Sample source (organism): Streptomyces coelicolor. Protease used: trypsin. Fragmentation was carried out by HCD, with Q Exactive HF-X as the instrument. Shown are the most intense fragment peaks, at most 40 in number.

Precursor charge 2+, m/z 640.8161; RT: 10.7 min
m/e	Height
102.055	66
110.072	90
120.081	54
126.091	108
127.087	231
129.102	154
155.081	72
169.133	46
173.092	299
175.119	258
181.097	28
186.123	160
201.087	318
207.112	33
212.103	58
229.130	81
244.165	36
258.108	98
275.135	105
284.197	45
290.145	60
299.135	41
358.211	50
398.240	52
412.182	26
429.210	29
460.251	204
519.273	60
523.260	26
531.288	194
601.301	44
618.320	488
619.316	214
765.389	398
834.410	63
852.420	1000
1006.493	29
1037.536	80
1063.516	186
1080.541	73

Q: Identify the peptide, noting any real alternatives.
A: AEGK(+43.01)SFSAGLDR
Certainty: 0.90

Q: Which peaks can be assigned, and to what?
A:
102.06	immonium E
120.08	immonium F
173.09	a2
175.12	y1
201.09	b2
229.13	internal GK(+43.01)
258.11	b3
290.15	y2
412.18	b4-NH3
429.21	b4
460.25	y4
531.29	y5
618.32	y6
765.39	y7
834.41	y8-H2O
852.42	y8
1006.49	y9-NH3
1063.52	y10-NH3
1080.54	y10

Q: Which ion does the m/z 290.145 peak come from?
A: The peak at m/z 290.145 is the ion y2, which here means the last 2 residues (DR), charge 1+.

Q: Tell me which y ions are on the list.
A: y1, y2, y4, y5, y6, y7, y8 and y10.

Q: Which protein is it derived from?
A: Enoyl-CoA hydratase/isomerase (SCO1838, Q9RJ30), residues 65 to 76.

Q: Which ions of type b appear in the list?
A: b2, b3 and b4.